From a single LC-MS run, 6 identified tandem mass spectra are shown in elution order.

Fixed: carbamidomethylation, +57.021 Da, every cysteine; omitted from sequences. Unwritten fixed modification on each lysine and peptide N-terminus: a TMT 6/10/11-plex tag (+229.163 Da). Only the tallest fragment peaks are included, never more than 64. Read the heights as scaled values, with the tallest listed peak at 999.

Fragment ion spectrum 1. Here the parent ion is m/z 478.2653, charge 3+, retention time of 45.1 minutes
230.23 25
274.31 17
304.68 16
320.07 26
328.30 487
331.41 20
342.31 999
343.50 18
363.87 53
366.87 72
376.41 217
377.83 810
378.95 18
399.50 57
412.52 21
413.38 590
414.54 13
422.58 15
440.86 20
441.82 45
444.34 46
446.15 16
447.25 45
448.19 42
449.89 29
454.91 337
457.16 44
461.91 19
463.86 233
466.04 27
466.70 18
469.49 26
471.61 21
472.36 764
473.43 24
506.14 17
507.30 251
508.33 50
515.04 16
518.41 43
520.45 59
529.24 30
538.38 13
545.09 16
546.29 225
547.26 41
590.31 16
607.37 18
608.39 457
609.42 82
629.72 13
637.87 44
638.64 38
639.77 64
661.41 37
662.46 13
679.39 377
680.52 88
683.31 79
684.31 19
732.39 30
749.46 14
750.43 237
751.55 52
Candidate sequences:
- GCVHAATMK (prob. 99%)
Mods: only the fixed ones; Precursor mass error: +0.6 ppm; Backbone bonds with an ion: 6 of 8; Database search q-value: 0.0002; Source protein: TatD-related DNase (PAPYR_7304, A0ABQ8UGM0); Protein's organism: Paratrimastix pyriformis
Fragment assignments:
230.23 25 ?
274.31 17 ?
304.68 16 ?
320.07 26 ?
328.30 487 ?
331.41 20 ?
342.31 999 b4++
343.50 18 ?
363.87 53 ?
366.87 72 ?
376.41 217 ?
377.83 810 b5++
378.95 18 ?
399.50 57 ?
412.52 21 ?
413.38 590 b6++
414.54 13 ?
422.58 15 ?
440.86 20 ?
441.82 45 ?
444.34 46 y6++
446.15 16 ?
447.25 45 b2
448.19 42 ?
449.89 29 ?
454.91 337 b7-H2O++
457.16 44 ?
461.91 19 ?
463.86 233 b7++
466.04 27 ?
466.70 18 ?
469.49 26 ?
471.61 21 ?
472.36 764 precursor-H2O+++
473.43 24 ?
506.14 17 ?
507.30 251 y2
508.33 50 y2 isotope
515.04 16 ?
518.41 43 ?
520.45 59 ?
529.24 30 ?
538.38 13 ?
545.09 16 ?
546.29 225 b3
547.26 41 b3 isotope
590.31 16 ?
607.37 18 ?
608.39 457 y3
609.42 82 y3 isotope
629.72 13 ?
637.87 44 ?
638.64 38 ?
639.77 64 ?
661.41 37 y4-H2O
662.46 13 y4-H2O isotope
679.39 377 y4
680.52 88 y4 isotope
683.31 79 b4
684.31 19 b4 isotope
732.39 30 y5-H2O
749.46 14 ?
750.43 237 y5
751.55 52 y5 isotope

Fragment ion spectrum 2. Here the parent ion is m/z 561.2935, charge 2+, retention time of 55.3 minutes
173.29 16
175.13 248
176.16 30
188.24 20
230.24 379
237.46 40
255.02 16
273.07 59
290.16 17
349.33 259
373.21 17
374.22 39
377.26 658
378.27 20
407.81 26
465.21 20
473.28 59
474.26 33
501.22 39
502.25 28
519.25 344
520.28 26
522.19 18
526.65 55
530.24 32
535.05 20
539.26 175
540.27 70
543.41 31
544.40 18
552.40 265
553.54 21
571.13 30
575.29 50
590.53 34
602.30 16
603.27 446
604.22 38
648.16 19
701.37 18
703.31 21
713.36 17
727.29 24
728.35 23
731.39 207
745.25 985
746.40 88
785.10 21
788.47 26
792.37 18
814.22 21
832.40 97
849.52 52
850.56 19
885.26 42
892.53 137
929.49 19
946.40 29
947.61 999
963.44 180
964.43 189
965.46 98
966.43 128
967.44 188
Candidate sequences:
- FPEQTDR (prob. 99%)
Mods: only the fixed ones; Precursor mass error: +0.8 ppm; Backbone bonds with an ion: 5 of 6; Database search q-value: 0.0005; Source protein: Reticulon-like protein (PAPYR_1995, A0ABQ8UQI9); Protein's organism: Paratrimastix pyriformis
Fragment assignments:
173.29 16 ?
175.13 248 y1
176.16 30 ?
188.24 20 ?
230.24 379 ?
237.46 40 ?
255.02 16 ?
273.07 59 y2-NH3
290.16 17 y2
349.33 259 a1
373.21 17 ?
374.22 39 y3-NH3
377.26 658 b1
378.27 20 b1 isotope
407.81 26 ?
465.21 20 ?
473.28 59 ?
474.26 33 ?
501.22 39 y4-H2O
502.25 28 ?
519.25 344 y4
520.28 26 y4 isotope
522.19 18 ?
526.65 55 ?
530.24 32 ?
535.05 20 ?
539.26 175 ?
540.27 70 ?
543.41 31 ?
544.40 18 ?
552.40 265 precursor-H2O++
553.54 21 ?
571.13 30 ?
575.29 50 a3
590.53 34 ?
602.30 16 ?
603.27 446 b3
604.22 38 b3 isotope
648.16 19 ?
701.37 18 ?
703.31 21 ?
713.36 17 b4-H2O
727.29 24 y6-H2O
728.35 23 ?
731.39 207 b4
745.25 985 y6
746.40 88 y6 isotope
785.10 21 ?
788.47 26 ?
792.37 18 ?
814.22 21 ?
832.40 97 b5
849.52 52 ?
850.56 19 ?
885.26 42 ?
892.53 137 ?
929.49 19 b6-H2O
946.40 29 ?
947.61 999 b6
963.44 180 ?
964.43 189 ?
965.46 98 ?
966.43 128 ?
967.44 188 ?

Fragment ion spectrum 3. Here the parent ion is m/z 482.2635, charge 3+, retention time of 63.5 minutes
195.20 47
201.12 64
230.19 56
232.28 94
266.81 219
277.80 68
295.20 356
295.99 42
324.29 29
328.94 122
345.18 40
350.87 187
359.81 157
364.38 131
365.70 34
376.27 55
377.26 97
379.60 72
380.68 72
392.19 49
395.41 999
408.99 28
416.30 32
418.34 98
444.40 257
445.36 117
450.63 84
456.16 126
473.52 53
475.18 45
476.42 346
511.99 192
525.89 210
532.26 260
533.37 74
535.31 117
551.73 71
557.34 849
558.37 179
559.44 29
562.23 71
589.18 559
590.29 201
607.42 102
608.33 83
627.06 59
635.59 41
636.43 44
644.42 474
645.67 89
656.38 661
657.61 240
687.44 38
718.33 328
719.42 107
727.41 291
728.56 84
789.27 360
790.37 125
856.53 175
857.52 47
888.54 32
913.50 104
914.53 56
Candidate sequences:
- DVLVAEGHYGR (prob. 99%)
Mods: only the fixed ones; Precursor mass error: +0.9 ppm; Backbone bonds with an ion: 8 of 10; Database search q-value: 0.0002; Source protein: GPI anchored protein (PAPYR_1979, A0ABQ8UQH4); Protein's organism: Paratrimastix pyriformis
Fragment assignments:
195.20 47 ?
201.12 64 ?
230.19 56 ?
232.28 94 y2
266.81 219 y4++
277.80 68 ?
295.20 356 y5++
295.99 42 ?
324.29 29 ?
328.94 122 ?
345.18 40 b1
350.87 187 ?
359.81 157 y6++
364.38 131 b5++
365.70 34 ?
376.27 55 ?
377.26 97 y3-H2O
379.60 72 ?
380.68 72 ?
392.19 49 ?
395.41 999 y7++
408.99 28 ?
416.30 32 a2
418.34 98 ?
444.40 257 ?
445.36 117 ?
450.63 84 ?
456.16 126 ?
473.52 53 ?
475.18 45 ?
476.42 346 precursor-H2O+++
511.99 192 ?
525.89 210 b8++
532.26 260 y4
533.37 74 y4 isotope
535.31 117 ?
551.73 71 ?
557.34 849 b3
558.37 179 b3 isotope
559.44 29 ?
562.23 71 ?
589.18 559 y5
590.29 201 y5 isotope
607.42 102 b9++
608.33 83 ?
627.06 59 ?
635.59 41 ?
636.43 44 ?
644.42 474 ?
645.67 89 ?
656.38 661 b4
657.61 240 ?
687.44 38 ?
718.33 328 y6
719.42 107 y6 isotope
727.41 291 b5
728.56 84 b5 isotope
789.27 360 y7
790.37 125 y7 isotope
856.53 175 b6
857.52 47 b6 isotope
888.54 32 y8
913.50 104 b7
914.53 56 b7 isotope

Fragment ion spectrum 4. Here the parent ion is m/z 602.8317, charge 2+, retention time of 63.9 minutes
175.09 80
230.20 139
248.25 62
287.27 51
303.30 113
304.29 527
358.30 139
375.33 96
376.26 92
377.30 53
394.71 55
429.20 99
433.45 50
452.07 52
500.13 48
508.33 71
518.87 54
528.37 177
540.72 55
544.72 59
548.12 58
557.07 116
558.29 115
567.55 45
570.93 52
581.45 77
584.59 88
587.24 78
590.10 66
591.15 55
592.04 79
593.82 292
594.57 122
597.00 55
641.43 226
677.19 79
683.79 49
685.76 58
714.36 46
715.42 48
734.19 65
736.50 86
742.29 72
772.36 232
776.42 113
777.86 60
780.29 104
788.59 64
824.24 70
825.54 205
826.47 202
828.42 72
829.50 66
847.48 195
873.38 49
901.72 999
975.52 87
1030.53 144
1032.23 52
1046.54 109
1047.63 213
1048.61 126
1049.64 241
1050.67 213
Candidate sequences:
- QAVLMEER (prob. 99%)
Mods: only the fixed ones; Precursor mass error: +0.3 ppm; Backbone bonds with an ion: 7 of 7; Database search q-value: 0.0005; Source protein: Cilia- and flagella-associated protein 57 (PAPYR_6134, A0ABQ8UFZ9); Protein's organism: Paratrimastix pyriformis
Fragment assignments:
175.09 80 y1
230.20 139 ?
248.25 62 ?
287.27 51 ?
303.30 113 ?
304.29 527 y2
358.30 139 b1
375.33 96 ?
376.26 92 ?
377.30 53 ?
394.71 55 ?
429.20 99 b2
433.45 50 ?
452.07 52 ?
500.13 48 ?
508.33 71 ?
518.87 54 ?
528.37 177 b3
540.72 55 ?
544.72 59 ?
548.12 58 ?
557.07 116 ?
558.29 115 ?
567.55 45 ?
570.93 52 ?
581.45 77 ?
584.59 88 ?
587.24 78 ?
590.10 66 ?
591.15 55 ?
592.04 79 ?
593.82 292 precursor-H2O++
594.57 122 ?
597.00 55 ?
641.43 226 b4
677.19 79 ?
683.79 49 ?
685.76 58 ?
714.36 46 ?
715.42 48 ?
734.19 65 ?
736.50 86 ?
742.29 72 ?
772.36 232 b5
776.42 113 y6
777.86 60 ?
780.29 104 ?
788.59 64 ?
824.24 70 ?
825.54 205 ?
826.47 202 ?
828.42 72 ?
829.50 66 ?
847.48 195 y7
873.38 49 ?
901.72 999 b6
975.52 87 ?
1030.53 144 b7
1032.23 52 ?
1046.54 109 ?
1047.63 213 ?
1048.61 126 ?
1049.64 241 ?
1050.67 213 ?

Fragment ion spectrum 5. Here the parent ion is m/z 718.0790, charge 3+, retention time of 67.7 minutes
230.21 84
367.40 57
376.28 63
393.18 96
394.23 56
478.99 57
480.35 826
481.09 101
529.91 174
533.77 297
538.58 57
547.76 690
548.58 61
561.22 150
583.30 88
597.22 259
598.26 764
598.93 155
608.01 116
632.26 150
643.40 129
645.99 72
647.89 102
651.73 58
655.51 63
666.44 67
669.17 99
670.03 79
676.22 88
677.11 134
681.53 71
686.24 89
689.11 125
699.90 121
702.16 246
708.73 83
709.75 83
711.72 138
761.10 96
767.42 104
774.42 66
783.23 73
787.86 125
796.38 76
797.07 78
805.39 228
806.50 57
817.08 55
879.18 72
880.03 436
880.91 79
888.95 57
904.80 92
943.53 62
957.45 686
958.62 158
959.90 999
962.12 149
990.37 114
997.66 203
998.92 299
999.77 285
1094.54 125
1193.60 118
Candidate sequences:
- DSEAPLDHVPEKK (prob. 99%)
Mods: only the fixed ones; Precursor mass error: +0.3 ppm; Backbone bonds with an ion: 9 of 12; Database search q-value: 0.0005; Source protein: Narbonolide/10-deoxymethynolide synthase PikA1 (PAPYR_8948, A0ABQ8U9J5); Protein's organism: Paratrimastix pyriformis
Fragment assignments:
230.21 84 ?
367.40 57 y2++
376.28 63 y1
393.18 96 ?
394.23 56 ?
478.99 57 ?
480.35 826 y4++
481.09 101 ?
529.91 174 y5++
533.77 297 ?
538.58 57 ?
547.76 690 b8++
548.58 61 ?
561.22 150 b3
583.30 88 ?
597.22 259 b9++
598.26 764 y6++
598.93 155 ?
608.01 116 ?
632.26 150 b4
643.40 129 ?
645.99 72 b10++
647.89 102 ?
651.73 58 ?
655.51 63 ?
666.44 67 ?
669.17 99 ?
670.03 79 ?
676.22 88 ?
677.11 134 ?
681.53 71 ?
686.24 89 ?
689.11 125 ?
699.90 121 ?
702.16 246 ?
708.73 83 ?
709.75 83 ?
711.72 138 ?
761.10 96 y9++
767.42 104 ?
774.42 66 ?
783.23 73 ?
787.86 125 ?
796.38 76 y10++
797.07 78 ?
805.39 228 ?
806.50 57 ?
817.08 55 ?
879.18 72 ?
880.03 436 b12-H2O++
880.91 79 ?
888.95 57 b12++
904.80 92 y12++
943.53 62 ?
957.45 686 b7
958.62 158 b7 isotope
959.90 999 ?
962.12 149 ?
990.37 114 ?
997.66 203 ?
998.92 299 ?
999.77 285 ?
1094.54 125 b8
1193.60 118 b9

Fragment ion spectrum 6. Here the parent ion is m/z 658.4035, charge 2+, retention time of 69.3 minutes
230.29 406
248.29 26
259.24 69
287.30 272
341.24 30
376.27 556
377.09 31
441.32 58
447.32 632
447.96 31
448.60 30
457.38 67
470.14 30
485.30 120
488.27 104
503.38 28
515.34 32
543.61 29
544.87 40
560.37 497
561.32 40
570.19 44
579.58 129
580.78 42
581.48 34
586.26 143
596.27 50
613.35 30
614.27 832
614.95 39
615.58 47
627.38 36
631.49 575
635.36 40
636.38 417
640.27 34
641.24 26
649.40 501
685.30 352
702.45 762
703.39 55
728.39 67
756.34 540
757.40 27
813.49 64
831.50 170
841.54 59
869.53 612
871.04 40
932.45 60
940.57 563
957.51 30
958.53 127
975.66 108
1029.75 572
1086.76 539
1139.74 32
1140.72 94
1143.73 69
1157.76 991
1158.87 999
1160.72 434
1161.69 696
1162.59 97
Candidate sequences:
- GPTEAALAK (prob. 99%)
Mods: only the fixed ones; Precursor mass error: +0.9 ppm; Backbone bonds with an ion: 7 of 8; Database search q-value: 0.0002
Fragment assignments:
230.29 406 ?
248.29 26 ?
259.24 69 a1
287.30 272 b1
341.24 30 ?
376.27 556 y1
377.09 31 y1 isotope
441.32 58 ?
447.32 632 y2
447.96 31 ?
448.60 30 ?
457.38 67 a3
470.14 30 ?
485.30 120 b3
488.27 104 ?
503.38 28 ?
515.34 32 y8++
543.61 29 ?
544.87 40 ?
560.37 497 y3
561.32 40 y3 isotope
570.19 44 ?
579.58 129 ?
580.78 42 ?
581.48 34 ?
586.26 143 a4
596.27 50 b4-H2O
613.35 30 ?
614.27 832 b4
614.95 39 ?
615.58 47 ?
627.38 36 ?
631.49 575 y4
635.36 40 ?
636.38 417 ?
640.27 34 ?
641.24 26 ?
649.40 501 precursor-H2O++
685.30 352 b5
702.45 762 y5
703.39 55 y5 isotope
728.39 67 a6
756.34 540 b6
757.40 27 b6 isotope
813.49 64 y6-H2O
831.50 170 y6
841.54 59 a7
869.53 612 b7
871.04 40 ?
932.45 60 ?
940.57 563 b8
957.51 30 ?
958.53 127 ?
975.66 108 ?
1029.75 572 y8
1086.76 539 ?
1139.74 32 ?
1140.72 94 ?
1143.73 69 ?
1157.76 991 ?
1158.87 999 ?
1160.72 434 ?
1161.69 696 ?
1162.59 97 ?

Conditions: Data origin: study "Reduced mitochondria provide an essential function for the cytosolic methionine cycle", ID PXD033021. Source species: Paratrimastix pyriformis. The proteins were cleaved with trypsin. Fragmentation: CID; instrument: Orbitrap Fusion. Fragment m/z values are accurate only to about 0.5.